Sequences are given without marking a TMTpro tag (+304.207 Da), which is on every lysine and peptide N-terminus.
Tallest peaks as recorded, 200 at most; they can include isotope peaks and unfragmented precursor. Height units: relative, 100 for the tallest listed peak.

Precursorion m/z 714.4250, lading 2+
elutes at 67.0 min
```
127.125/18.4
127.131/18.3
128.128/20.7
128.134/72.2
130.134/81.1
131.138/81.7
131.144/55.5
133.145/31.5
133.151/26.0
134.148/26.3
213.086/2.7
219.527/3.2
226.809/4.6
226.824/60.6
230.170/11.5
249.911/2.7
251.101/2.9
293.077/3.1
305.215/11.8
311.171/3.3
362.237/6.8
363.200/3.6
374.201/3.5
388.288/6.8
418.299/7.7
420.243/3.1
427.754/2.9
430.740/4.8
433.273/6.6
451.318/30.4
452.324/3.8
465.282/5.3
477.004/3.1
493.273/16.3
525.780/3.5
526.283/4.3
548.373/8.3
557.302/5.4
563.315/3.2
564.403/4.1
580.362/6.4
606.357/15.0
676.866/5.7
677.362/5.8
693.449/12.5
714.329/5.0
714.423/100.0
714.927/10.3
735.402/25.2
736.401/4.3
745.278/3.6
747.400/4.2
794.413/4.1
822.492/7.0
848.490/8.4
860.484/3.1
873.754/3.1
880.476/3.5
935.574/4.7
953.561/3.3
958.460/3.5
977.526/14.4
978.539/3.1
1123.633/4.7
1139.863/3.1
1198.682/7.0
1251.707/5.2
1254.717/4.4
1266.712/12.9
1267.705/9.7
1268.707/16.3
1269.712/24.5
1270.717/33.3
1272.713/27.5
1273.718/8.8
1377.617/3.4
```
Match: GMIELQ(deam)K - almost certain
Formula: C51[13C]14H112N10[15N]4O18S | Monoisotopic mass: 1426.8351 Da | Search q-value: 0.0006 | Residues the ladder does not order: none
Identified fragments: {"714.423": "precursor++", "131.138": "reporter", "130.134": "reporter", "128.134": "reporter", "131.144": "reporter", "133.145": "reporter", "451.318": "y1", "134.148": "reporter", "133.151": "reporter", "735.402": "b4", "128.128": "reporter", "127.125": "reporter", "127.131": "reporter", "493.273": "b2", "606.357": "b3", "977.526": "b6", "693.449": "y3", "305.215": "cleaved tag", "714.927": "precursor++ iso1", "848.490": "b5", "822.492": "y4", "362.237": "b1", "580.362": "y2", "465.282": "a2", "935.574": "y5", "736.401": "b4 iso1", "452.324": "y1 iso1"}

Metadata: Protease for the digest: trypsin. MS instrument: Orbitrap Fusion Lumos.